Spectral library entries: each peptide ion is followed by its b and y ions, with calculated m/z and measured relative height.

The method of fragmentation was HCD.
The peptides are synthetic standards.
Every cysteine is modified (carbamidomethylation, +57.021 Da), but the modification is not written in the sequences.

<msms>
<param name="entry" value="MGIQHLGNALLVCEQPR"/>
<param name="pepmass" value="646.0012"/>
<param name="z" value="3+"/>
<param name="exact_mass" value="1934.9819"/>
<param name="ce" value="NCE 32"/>
<mz>175.119 189.069 272.172 302.153 345.155 394.690 400.230 426.213 461.732 518.274 529.273 574.816 624.350 680.355 689.304 753.896 788.372 851.419 901.456 922.456 1014.540 1035.540 1148.625</mz>
<intensity>22 3 26 2 14 9 13 14 43 11 31 3 7 10 100 6 98 13 59 47 7 35 11</intensity>
<assignment>"y1" "b2" "y2" "b3" "y5 2+" "y6 2+" "y3" "b8 2+" "b9 2+" "b10 2+" "y4" "b11 2+" "b12 2+" "b6" "y5" "y13 2+" "y6" "b8" "y7" "b9" "y8" "b10" "b11"</assignment>
</msms>

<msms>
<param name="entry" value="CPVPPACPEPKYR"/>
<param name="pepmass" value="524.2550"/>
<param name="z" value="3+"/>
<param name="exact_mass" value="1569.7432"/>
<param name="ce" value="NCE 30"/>
<mz>175.119 258.091 282.169 357.159 475.232 559.277 563.330 607.803 622.302 657.337 782.332 789.425 949.456 1117.546</mz>
<intensity>12 4 3 27 9 14 9 100 4 5 5 15 4 5</intensity>
<assignment>"y1" "b2" "y4 2+" "b3" "y7 2+" "y9 2+" "y4" "y10 2+" "b6" "y11 2+" "b7" "y6" "y7" "y9"</assignment>
</msms>

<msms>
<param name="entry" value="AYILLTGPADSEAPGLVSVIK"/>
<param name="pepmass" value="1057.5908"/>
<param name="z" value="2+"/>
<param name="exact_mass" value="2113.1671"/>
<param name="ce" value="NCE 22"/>
<mz>147.113 235.108 260.197 348.192 359.265 446.297 461.276 545.366 574.360 675.408 732.429 812.524 827.457 883.561 883.999 900.519 1099.636 1214.663 1302.658 1382.753 1439.774 1540.822 1569.816 1653.906 1668.884</mz>
<intensity>9 2 30 10 14 86 19 24 26 16 8 100 5 4 3 6 2 5 31 11 13 9 4 2 11</intensity>
<assignment>"y1" "b2" "y2" "b3" "y3" "y4" "b4" "y5" "b5" "b6" "b7" "y8" "y17 2+" "y9" "y18 2+" "b9" "y11" "y12" "b13" "y14" "y15" "y16" "b16" "y17" "b17"</assignment>
</msms>

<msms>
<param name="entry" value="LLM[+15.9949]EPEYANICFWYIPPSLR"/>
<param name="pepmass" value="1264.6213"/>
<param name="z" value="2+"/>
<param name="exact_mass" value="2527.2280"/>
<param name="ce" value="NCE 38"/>
<mz>175.119 227.175 288.203 374.211 472.288 503.253 569.341 682.425 845.488 1031.567 1178.636 1338.666 1451.750 1565.793</mz>
<intensity>10 6 2 7 8 3 100 10 7 8 2 9 2 2</intensity>
<assignment>"y1" "b2" "y2" "b3" "y4" "b4" "y5" "y6" "y7" "y8" "y9" "y10" "y11" "y12"</assignment>
</msms>

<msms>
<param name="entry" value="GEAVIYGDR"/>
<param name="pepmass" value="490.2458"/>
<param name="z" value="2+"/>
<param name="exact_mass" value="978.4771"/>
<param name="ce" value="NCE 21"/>
<mz>175.119 187.071 258.108 290.146 312.161 347.167 357.177 361.695 397.214 461.735 470.261 510.231 623.315 633.324 690.346 722.383 793.420 805.373</mz>
<intensity>2 35 53 1 8 23 40 3 7 1 15 68 100 5 1 26 30 1</intensity>
<assignment>"y1" "b2" "b3" "y2" "y5 2+" "y3" "b4" "y6 2+" "y7 2+" "y8 2+" "b5" "y4" "y5" "b6" "b7" "y6" "y7" "b8"</assignment>
</msms>

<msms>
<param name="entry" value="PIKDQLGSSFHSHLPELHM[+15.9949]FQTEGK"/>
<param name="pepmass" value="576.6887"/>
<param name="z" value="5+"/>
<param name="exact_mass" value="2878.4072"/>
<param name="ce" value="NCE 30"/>
<mz>147.113 204.134 211.144 433.223 434.225 454.266 478.909 497.227 528.261 553.769 582.325 591.969 629.664 649.330 666.816 709.352 710.002 717.860 723.358 729.009 774.402 835.404 856.387 887.450</mz>
<intensity>83 100 98 13 14 12 11 18 17 45 20 42 15 13 68 62 18 45 50 76 46 39 37 20</intensity>
<assignment>"y1" "y2" "b2" "b12 3+" "y4" "b4" "b13 3+" "y8 2+" "y13 3+" "y9 2+" "b5" "b16 3+" "b17 3+" "b12 2+" "y11 2+" "y6" "y18 3+" "b13 2+" "y12 2+" "y19 3+" "b14 2+" "y14 2+" "y7" "b16 2+"</assignment>
</msms>

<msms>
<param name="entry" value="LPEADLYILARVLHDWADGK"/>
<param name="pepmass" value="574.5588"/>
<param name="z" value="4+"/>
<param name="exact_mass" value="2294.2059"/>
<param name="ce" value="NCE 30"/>
<mz>147.113 204.134 211.144 319.161 340.187 390.198 414.685 460.918 498.612 526.251 552.967 576.278 629.004 634.331 639.335 652.683 677.890 690.873 695.697 698.034 728.048 734.432 747.415 802.398 828.363 828.946 885.489 943.002 978.521</mz>
<intensity>9 83 17 6 6 13 8 5 7 17 7 14 12 20 8 24 8 74 20 9 100 10 54 11 10 38 7 21 12</intensity>
<assignment>"y1" "y2" "b2" "y3" "b3" "y4" "y7 2+" "y12 3+" "y13 3+" "b5" "y14 3+" "y5" "y16 3+" "y11 2+" "b6" "y17 3+" "b12 2+" "y12 2+" "y18 3+" "b18 3+" "y19 3+" "b13 2+" "y13 2+" "b7" "y7" "y14 2+" "y15 2+" "y16 2+" "y17 2+"</assignment>
</msms>

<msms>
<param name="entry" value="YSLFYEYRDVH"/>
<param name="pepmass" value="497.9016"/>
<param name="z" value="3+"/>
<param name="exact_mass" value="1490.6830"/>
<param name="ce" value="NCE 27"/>
<mz>156.077 251.103 255.145 263.640 345.172 364.187 370.172 409.693 491.225 511.255 526.273 564.759 619.280 621.301 664.817 689.337 818.379 981.442 1128.511</mz>
<intensity>70 47 54 1 12 2 2 6 47 2 4 100 1 86 92 14 16 24 10</intensity>
<assignment>"y1" "b2" "y2" "y4 2+" "y5 2+" "b3" "y3" "y6 2+" "y7 2+" "b4" "y4" "y8 2+" "b9 2+" "y9 2+" "y10 2+" "y5" "y6" "y7" "y8"</assignment>
</msms>

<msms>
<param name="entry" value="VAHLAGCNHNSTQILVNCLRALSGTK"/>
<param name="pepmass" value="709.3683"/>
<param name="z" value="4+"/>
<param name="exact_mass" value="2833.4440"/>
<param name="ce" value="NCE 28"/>
<mz>147.113 171.113 248.160 308.172 392.214 421.256 480.727 492.293 537.749 560.301 581.265 609.835 631.788 666.377 671.362 695.818 709.376 722.919 752.360 762.720 777.392 781.727 786.948 805.406 823.388 843.100 844.097 880.988 888.787 938.009 1006.539 1119.594 1165.584 1218.662</mz>
<intensity>5 3 1 16 2 4 2 2 4 2 2 2 1 5 3 4 100 3 3 1 2 8 2 23 3 12 3 5 2 5 2 3 2 2</intensity>
<assignment>"y1" "b2" "y2" "b3" "y4" "b4" "b9 2+" "b5" "b10 2+" "y10 2+" "b11 2+" "y11 2+" "b12 2+" "y12 2+" "y18 3+" "b13 2+" "y19 3+" "y13 2+" "b14 2+" "y20 3+" "b21 3+" "y21 3+" "y14 2+" "y22 3+" "b8" "y23 3+" "b23 3+" "y16 2+" "y24 3+" "y17 2+" "y18 2+" "y10" "b21 2+" "y11"</assignment>
</msms>

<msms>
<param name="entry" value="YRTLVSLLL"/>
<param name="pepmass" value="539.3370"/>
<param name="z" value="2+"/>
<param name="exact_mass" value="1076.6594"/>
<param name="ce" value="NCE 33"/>
<mz>132.102 245.186 317.190 320.172 360.706 417.248 421.219 534.303 633.372 720.404 833.488 946.572</mz>
<intensity>13 20 1 1 2 2 1 3 10 36 100 25</intensity>
<assignment>"y1" "y2" "b5 2+" "b2" "b6 2+" "b7 2+" "b3" "b4" "b5" "b6" "b7" "b8"</assignment>
</msms>

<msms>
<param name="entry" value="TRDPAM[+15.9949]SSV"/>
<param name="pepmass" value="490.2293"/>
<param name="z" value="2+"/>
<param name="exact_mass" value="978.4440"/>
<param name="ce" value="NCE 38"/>
<mz>118.086 205.118 235.622 258.156 271.140 292.150 344.658 373.183 470.236 541.273 688.308 775.340 862.372</mz>
<intensity>15 23 2 5 4 2 7 32 14 100 24 6 3</intensity>
<assignment>"y1" "y2" "b4 2+" "b2" "b5 2+" "y3" "b6 2+" "b3" "b4" "b5" "b6" "b7" "b8"</assignment>
</msms>

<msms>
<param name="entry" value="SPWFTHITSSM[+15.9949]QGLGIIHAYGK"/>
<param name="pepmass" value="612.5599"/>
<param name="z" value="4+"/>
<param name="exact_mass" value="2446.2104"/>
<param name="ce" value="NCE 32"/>
<mz>147.113 185.092 204.134 288.150 344.692 367.198 386.221 401.235 429.745 438.235 486.287 514.798 575.294 578.827 688.378 738.832 739.377 801.462 858.483 971.567 1028.589</mz>
<intensity>19 20 22 7 10 23 6 7 33 29 13 20 48 11 64 5 9 11 100 16 33</intensity>
<assignment>"y1" "b2" "y2" "y5 2+" "y6 2+" "y3" "y11 3+" "y7 2+" "y8 2+" "y4" "y9 2+" "y10 2+" "y5" "y11 2+" "y6" "b13 2+" "y14 2+" "y7" "y8" "y9" "y10"</assignment>
</msms>

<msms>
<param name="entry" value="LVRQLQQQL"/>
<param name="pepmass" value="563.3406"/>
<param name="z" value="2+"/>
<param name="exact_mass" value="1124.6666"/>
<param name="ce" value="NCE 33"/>
<mz>132.102 213.160 260.160 305.705 369.261 369.735 388.219 433.764 497.319 497.793 516.278 610.404 738.462 866.521 913.521 994.579 1012.590</mz>
<intensity>8 8 9 3 16 15 2 12 18 4 1 47 100 49 16 9 3</intensity>
<assignment>"y1" "b2" "y2" "b5 2+" "b3" "b6 2+" "y3" "b7 2+" "b4" "b8 2+" "y4" "b5" "b6" "b7" "y7" "b8" "y8"</assignment>
</msms>

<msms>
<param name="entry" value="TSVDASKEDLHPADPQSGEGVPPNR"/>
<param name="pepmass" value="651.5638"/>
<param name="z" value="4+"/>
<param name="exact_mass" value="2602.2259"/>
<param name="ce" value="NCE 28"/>
<mz>175.119 189.087 242.137 386.215 403.182 483.267 564.601 569.286 582.336 639.357 676.328 733.842 734.358 768.400 782.368 818.389 825.421 846.397 889.913 912.453 918.424 933.416 982.945 1011.456 1183.559 1466.676</mz>
<intensity>3 2 32 8 3 100 3 2 3 13 3 21 14 3 4 2 6 19 8 5 9 3 7 28 6 3</intensity>
<assignment>"y1" "b2" "y4 2+" "y3" "b4" "y4" "b16 3+" "y11 2+" "y5" "y6" "b13 2+" "b14 2+" "y21 3+" "y7" "b15 2+" "b8" "y8" "b16 2+" "b17 2+" "y9" "b18 2+" "b9" "b19 2+" "b20 2+" "b11" "b14"</assignment>
</msms>